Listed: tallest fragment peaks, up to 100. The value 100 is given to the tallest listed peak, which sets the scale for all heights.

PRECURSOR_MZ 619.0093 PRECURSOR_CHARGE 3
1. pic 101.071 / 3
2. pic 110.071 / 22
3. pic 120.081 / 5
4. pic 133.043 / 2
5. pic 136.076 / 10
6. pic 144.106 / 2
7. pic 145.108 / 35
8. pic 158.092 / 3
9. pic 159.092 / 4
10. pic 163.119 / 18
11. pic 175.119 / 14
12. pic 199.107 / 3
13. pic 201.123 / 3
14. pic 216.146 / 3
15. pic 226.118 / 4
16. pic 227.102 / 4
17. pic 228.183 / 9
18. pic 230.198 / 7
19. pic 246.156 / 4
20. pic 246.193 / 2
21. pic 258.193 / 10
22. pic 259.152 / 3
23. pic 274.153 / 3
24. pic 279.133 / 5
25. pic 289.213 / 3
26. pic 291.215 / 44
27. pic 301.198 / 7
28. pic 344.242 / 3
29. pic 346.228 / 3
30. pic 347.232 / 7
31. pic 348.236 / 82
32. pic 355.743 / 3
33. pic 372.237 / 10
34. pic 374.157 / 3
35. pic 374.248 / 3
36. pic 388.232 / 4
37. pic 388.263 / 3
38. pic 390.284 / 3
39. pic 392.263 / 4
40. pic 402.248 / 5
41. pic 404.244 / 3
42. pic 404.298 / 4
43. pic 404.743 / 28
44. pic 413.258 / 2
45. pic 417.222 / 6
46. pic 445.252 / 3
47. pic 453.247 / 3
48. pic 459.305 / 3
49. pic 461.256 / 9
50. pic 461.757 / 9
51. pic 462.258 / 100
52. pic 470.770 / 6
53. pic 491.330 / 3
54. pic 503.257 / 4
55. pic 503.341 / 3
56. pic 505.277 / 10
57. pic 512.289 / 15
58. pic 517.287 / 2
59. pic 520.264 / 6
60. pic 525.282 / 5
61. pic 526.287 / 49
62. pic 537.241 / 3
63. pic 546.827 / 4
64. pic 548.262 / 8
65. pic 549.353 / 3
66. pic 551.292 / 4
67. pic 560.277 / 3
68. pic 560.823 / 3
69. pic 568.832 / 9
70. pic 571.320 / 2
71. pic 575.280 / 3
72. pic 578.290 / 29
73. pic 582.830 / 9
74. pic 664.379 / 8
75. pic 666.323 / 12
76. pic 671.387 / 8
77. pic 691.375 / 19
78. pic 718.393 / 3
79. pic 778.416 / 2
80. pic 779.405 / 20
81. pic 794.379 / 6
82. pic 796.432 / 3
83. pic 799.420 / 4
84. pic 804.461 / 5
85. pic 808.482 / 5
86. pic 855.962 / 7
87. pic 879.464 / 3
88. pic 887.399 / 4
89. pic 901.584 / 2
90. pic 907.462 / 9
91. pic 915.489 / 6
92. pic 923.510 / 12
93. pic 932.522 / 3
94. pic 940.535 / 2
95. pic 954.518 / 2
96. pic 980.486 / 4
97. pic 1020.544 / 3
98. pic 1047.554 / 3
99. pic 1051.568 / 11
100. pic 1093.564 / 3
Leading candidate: (+144.10)-LYK(+144.10)DDQLLDDGK(+144.10) - firm
Precursor mass error: -2.1 ppm | Intensity explained: 58% | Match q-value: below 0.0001 | Species: Mus musculus
Peak identities: 462.258 [b5^2]; 348.236 [y2]; 526.287 [b6^2]; 291.215 [y1]; 145.108 [cleaved tag]; 578.290 [y4]; 404.743 [b4^2]; 691.375 [y5]; 923.510 [b5]; 666.323 [internal YK(+144.10)DD]; 1051.568 [b6]; 258.193 [b1]; 136.076 [Y immonium]; 582.830 [b7^2]; 347.232 [b3^2]; 230.198 [a1]; 915.489 [y7-NH3]; 804.461 [y6]; 808.482 [b4]; 799.420 [y11^2]; 503.257 [internal K(+144.10)DD]; 551.292 [internal YK(+144.10)D]; 388.232 [internal K(+144.10)D]; 101.071 [Q immonium]; 932.522 [y7]; 445.252 [y3-H2O]; 560.277 [y4-H2O]; 1047.554 [y8]; 517.287 [b6-H2O^2]

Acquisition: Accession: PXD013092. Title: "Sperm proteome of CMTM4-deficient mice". The material is from Mus musculus. Conditions of this sample: material: sperm; itraq mix: Cmtm4 knockout and wild type. Digestion was done with trypsin. The spectra were recorded on Q Exactive.